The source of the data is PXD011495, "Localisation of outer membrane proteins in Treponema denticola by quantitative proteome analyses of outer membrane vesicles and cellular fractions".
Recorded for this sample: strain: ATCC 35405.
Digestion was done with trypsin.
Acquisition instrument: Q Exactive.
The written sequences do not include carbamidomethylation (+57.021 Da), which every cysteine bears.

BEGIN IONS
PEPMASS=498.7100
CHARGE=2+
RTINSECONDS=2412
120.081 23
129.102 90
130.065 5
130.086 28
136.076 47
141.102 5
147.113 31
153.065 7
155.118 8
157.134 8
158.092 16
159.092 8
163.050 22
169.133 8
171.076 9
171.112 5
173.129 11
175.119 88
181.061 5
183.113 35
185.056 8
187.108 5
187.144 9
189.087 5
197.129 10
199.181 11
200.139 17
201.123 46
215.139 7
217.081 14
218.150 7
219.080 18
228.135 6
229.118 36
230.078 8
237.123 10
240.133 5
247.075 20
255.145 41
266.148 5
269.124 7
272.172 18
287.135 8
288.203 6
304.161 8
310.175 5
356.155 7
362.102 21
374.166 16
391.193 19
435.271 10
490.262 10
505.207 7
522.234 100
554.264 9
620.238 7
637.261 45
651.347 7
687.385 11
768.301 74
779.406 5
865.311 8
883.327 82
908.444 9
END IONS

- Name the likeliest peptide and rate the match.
  IDMDMSER, probability 0.99

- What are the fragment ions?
  y1-NH3 (158.092), y1 (175.119), int. SE-CO (189.087), a2 (201.123), int. SE (217.081), int. MS (219.080), b2 (229.118), int. DM (247.075), y2-NH3 (287.135), y2 (304.161), int. DMD (362.102), y3-NH3 (374.166), y3 (391.193), y4-NH3 (505.207), y4 (522.234), y5-NH3 (620.238), y5 (637.261), y6 (768.301), y7-H2O (865.311), y7 (883.327)

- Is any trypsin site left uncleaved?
  None were missed.

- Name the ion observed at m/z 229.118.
  The m/z 229.118 peak is b2, meaning the first 2 residues (ID), charge 1+.